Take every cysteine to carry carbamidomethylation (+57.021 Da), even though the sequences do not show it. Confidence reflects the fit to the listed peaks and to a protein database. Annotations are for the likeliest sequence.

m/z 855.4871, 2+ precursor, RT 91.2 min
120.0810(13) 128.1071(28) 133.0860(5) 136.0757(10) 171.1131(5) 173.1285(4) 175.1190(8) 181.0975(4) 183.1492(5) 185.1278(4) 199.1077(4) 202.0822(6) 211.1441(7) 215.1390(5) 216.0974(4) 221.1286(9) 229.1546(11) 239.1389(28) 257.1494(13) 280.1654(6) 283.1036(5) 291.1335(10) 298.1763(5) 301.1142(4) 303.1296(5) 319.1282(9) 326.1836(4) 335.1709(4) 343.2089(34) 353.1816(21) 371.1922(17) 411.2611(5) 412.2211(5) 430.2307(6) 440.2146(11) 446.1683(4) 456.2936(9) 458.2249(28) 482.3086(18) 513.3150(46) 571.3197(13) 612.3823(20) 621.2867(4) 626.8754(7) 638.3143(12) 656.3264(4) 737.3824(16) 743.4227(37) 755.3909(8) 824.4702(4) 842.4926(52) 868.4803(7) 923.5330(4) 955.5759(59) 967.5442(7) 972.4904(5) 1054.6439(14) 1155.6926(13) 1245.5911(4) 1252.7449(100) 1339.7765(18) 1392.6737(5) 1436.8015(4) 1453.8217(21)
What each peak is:
128.1071,a1
171.1131,int GL
175.1190,y1
181.0975,int PT-H2O
183.1492,int LP-CO
199.1077,int PT
202.0822,int NS
211.1441,int LP
216.0974,int TN
229.1546,a2
239.1389,b2-H2O
257.1494,b2
280.1654,int PTV-H2O
298.1763,int PTV
303.1296,int TNS
326.1836,y3-NH3
343.2089,y3
353.1816,b3-H2O
371.1922,b3
411.2611,int PTVI
430.2307,a4
440.2146,b4-H2O
456.2936,y4
458.2249,b4
513.3150,y5
612.3823,y6
626.8754,y12++
638.3143,b6-H2O
656.3264,b6
737.3824,b7-H2O
743.4227,y7
755.3909,b7
842.4926,y8
868.4803,b8
955.5759,y9
967.5442,b9
1054.6439,y10
1155.6926,y11
1252.7449,y12
1339.7765,y13
1436.8015,y14-NH3
1453.8217,y14
Possible peptides:
1) (ac)-LTNSPTVIVMVGLPAR (firm, 99%)
Theoretical neutral mass: 1708.9546 Da | Bonds covered: 13 of 15 | Taxon: Homo sapiens

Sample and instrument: The biological material was derived from Homo sapiens. Sample conditions: strain: A549; material: cells; treatment: TNF-alpha; extract: FLAG-TNF receptor complex pull-down, in-gel digestion; method: SILAC labelling; fraction: 6. Proteolysis was carried out with trypsin. Frag. method: HCD.